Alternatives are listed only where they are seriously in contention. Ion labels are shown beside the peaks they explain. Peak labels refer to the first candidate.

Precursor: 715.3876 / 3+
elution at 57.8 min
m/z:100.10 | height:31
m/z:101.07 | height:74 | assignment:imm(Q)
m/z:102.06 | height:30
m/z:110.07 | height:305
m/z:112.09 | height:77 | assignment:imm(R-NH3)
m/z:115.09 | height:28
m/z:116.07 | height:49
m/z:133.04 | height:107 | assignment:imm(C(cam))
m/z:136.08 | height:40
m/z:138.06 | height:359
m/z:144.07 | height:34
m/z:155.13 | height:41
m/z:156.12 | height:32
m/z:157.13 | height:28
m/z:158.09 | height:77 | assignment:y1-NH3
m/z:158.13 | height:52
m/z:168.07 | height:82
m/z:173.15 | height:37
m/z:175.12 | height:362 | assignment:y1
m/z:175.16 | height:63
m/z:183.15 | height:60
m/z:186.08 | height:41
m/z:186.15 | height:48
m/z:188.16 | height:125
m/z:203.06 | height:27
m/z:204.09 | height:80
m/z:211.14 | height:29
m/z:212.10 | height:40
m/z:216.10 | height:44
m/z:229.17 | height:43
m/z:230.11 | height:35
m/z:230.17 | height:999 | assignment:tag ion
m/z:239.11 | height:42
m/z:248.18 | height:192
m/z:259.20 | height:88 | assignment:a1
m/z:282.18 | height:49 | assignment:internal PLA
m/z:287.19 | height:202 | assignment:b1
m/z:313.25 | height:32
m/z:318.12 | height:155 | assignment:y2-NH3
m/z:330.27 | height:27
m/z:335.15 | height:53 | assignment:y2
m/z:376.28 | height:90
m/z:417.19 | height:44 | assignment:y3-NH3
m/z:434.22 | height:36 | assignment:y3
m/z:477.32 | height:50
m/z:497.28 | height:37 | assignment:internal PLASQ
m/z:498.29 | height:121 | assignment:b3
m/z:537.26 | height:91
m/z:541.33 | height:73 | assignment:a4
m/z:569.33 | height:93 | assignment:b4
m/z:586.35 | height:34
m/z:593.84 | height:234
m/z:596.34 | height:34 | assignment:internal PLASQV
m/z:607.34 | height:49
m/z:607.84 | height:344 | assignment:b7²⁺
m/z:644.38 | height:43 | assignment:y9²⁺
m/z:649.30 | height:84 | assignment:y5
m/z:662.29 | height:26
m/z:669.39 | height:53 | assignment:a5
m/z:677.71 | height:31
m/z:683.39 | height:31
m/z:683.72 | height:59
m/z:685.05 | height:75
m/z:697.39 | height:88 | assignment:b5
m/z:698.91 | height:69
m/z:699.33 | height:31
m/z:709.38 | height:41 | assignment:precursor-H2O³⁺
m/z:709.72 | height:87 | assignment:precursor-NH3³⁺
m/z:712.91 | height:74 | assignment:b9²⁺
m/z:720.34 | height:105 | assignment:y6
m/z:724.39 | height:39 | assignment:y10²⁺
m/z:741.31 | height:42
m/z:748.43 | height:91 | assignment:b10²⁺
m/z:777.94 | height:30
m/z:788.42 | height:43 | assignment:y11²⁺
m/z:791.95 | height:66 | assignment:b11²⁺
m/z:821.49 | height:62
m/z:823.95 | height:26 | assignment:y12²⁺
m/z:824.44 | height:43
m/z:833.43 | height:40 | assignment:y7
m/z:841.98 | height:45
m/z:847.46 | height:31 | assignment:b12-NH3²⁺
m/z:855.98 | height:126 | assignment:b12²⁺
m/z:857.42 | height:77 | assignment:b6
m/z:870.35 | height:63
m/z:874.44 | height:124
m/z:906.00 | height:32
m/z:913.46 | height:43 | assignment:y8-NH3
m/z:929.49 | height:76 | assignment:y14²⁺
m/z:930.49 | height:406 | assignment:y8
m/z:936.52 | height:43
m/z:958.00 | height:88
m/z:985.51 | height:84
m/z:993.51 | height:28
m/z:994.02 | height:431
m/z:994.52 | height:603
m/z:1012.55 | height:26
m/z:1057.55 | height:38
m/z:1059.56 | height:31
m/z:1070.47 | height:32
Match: (tmt)-GPNAQC(cam)K(tmt)PLASQVC(cam)R
Probability correct: 99%
Theoretical neutral mass: 2143.1396 Da | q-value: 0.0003 | From protein: Coagulation factor XII (F12, P98140) | Protein positions: 165-179 | Taxon: Bos taurus

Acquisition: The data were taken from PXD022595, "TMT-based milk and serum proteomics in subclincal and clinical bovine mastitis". Organism(s): Bos taurus. Sample conditions: material: serum. The proteins were cleaved with trypsin. The spectra were recorded on Q Exactive.